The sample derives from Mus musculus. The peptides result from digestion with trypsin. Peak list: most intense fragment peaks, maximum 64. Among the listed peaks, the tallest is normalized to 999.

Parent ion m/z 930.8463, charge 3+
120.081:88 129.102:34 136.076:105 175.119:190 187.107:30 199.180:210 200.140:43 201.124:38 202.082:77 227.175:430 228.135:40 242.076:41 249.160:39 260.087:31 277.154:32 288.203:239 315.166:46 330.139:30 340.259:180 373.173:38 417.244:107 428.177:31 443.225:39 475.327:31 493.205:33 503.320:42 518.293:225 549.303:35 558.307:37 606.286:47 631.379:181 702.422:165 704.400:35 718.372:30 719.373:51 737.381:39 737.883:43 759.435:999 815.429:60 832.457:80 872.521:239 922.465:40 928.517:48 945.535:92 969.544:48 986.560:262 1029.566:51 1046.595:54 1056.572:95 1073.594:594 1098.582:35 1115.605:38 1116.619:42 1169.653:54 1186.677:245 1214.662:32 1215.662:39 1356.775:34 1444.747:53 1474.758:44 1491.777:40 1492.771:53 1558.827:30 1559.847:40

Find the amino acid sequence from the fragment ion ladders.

The precursor appears at m/z 930.8463 with charge 3+; its neutral mass is 2789.517 Da.

y ions: C-terminus first, starting mass water plus a proton (19.018):
y1 175.119: +156.101 = R
y2 288.203: +113.084 = L/I
y3 417.244: +129.041 = E
y4 518.293: +101.049 = T
y5 631.379: +113.086 = L/I
y6 702.422: +71.043 = A
y7 759.435: +57.013 = G
y8 872.521: +113.086 = L/I
y9 986.560: +114.039 = N
y10 1073.594: +87.034 = S
y11 1186.677: +113.083 = L/I
y13 1356.775: +170.098 = possibly A + V, or G + L/I (order not shown)
y15 1558.827: +202.052 = possibly D + S (order not shown)
Step from the final y ion to the whole peptide (MH+): 1231.70 = an unresolved gap

In the b series, reading runs from the N-terminus and begins at a proton (1.007):
b2 227.175: +226.168 = perhaps L/I + L/I
b3 340.259: +113.084 = L/I
b4 503.320: +163.061 = Y
b6 704.400: +201.080 = possibly N + S (order not shown)
b7 832.457: +128.057 = Q
b8 945.535: +113.078 = L/I
b9 1046.595: +101.060 = T
b(n) 1491.777: +445.182 = an unresolved gap

Given the precursor mass, the b ion at 1046.595 and the y ion at 1558.827 break bonds that are 186.11 apart: possibly S + V (order not shown)
Given the precursor mass, the b ion at 1491.777 and the y ion at 1356.775 break bonds that are 57.02 apart: G
Given the precursor mass, the b ion at 1491.777 and the y ion at 1186.677 break bonds that are 113.08 apart: L/I

Putting the steps together: [gap 226.168]LY[gap 201.080]QLT[gap 186.11][gap 202.052]GLLSNLGALTELR. This is not a full sequence. Any L could be I.

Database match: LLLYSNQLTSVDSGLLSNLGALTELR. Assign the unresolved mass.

226.168: LL, 226.168 by calculation
201.080: SN, 201.075 by calculation
186.11: SV, 186.100 by calculation
202.052: DS, 202.059 by calculation
Whole peptide: calculated 2789.517 Da, measured 2789.517.

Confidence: 0.99
Peak assignments:
- 136.076: immonium Y
- 175.119: y1
- 187.107: SV internal
- 199.180: a2
- 200.140: NL-CO internal
- 201.124: LS internal
- 202.082: SN internal
- 227.175: b2
- 228.135: NL internal
- 242.076: DSG-H2O internal
- 249.160: LY-CO internal
- 260.087: DSG internal
- 277.154: LY internal
- 288.203: y2
- 315.166: LSN internal
- 330.139: SNQ internal
- 340.259: b3
- 373.173: DSGL internal
- 417.244: y3
- 443.225: SNQL internal
- 475.327: a4
- 493.205: YSNQ internal
- 503.320: b4
- 518.293: y4
- 631.379: y5
- 702.422: y6
- 704.400: b6
- 759.435: y7
- 815.429: b7-NH3
- 832.457: b7
- 872.521: y8
- 928.517: b8-NH3
- 945.535: b8
- 969.544: y9-NH3
- 986.560: y9
- 1029.566: b9-NH3
- 1046.595: b9
- 1056.572: y10-NH3
- 1073.594: y10
- 1115.605: b10-H2O
- 1169.653: y11-NH3
- 1186.677: y11
- 1214.662: b11-H2O
- 1215.662: b11-NH3
- 1356.775: y13
- 1474.758: b14-NH3
- 1491.777: b14
- 1492.771: b14 isotope
- 1558.827: y15